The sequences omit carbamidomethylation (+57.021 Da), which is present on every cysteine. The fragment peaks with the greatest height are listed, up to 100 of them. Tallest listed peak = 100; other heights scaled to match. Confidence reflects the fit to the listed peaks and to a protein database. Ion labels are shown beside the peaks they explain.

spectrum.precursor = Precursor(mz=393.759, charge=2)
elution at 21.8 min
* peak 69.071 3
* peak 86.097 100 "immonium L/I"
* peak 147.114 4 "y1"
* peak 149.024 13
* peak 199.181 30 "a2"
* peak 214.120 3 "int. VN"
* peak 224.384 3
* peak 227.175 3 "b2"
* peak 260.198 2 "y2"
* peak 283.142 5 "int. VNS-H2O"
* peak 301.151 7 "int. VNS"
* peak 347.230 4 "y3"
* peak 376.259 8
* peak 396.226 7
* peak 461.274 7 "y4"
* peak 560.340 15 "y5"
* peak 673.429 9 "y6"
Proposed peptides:
#1 ILVNSIK [99%]
Chemical formula: C36H67N9O10
Monoisotopic mass: 785.5011 Da
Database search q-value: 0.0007
From protein: GTP pyrophosphokinase (relA, O54408)
Position in protein: 270-276
Neutral mass: 785.503 Da
Residues whose order the peaks leave open: none

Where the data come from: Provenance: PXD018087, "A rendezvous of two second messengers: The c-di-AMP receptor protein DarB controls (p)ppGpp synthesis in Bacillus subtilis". Organism: Bacillus subtilis subsp. subtilis str. 168. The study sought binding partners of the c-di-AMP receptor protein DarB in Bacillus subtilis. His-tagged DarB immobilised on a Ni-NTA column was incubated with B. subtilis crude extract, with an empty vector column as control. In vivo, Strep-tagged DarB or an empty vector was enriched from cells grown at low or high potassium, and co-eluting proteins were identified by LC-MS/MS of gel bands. Recorded for this sample: strain: 168; material: affinity pull-down eluate; extract: SDS-PAGE gel band, in-gel trypsin digest. Digestion was done with trypsin. Fragmentation | HCD.